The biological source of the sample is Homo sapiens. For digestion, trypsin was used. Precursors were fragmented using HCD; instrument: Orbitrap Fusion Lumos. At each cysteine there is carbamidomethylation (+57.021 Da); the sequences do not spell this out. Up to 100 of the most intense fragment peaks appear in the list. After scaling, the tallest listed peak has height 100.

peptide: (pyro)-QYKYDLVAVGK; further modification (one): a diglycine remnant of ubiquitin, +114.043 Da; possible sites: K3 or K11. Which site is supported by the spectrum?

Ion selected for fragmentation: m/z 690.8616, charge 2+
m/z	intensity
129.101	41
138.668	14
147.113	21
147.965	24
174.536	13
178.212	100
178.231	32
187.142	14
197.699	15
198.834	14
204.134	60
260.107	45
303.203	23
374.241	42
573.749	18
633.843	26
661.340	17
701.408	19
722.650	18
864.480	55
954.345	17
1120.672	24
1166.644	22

K3 fits y2 at 204.134, y4 at 374.241 and y8 at 864.480; the alternative, K11, fails to. Site = K3; peptide = (pyro)-QYK(gg)YDLVAVGK.

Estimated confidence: confident, 99%
Assignments:
y1-H2O: 129.101
y1: 147.113
y2: 204.134
y3: 303.203
y4: 374.241
y7: 701.408
y8: 864.480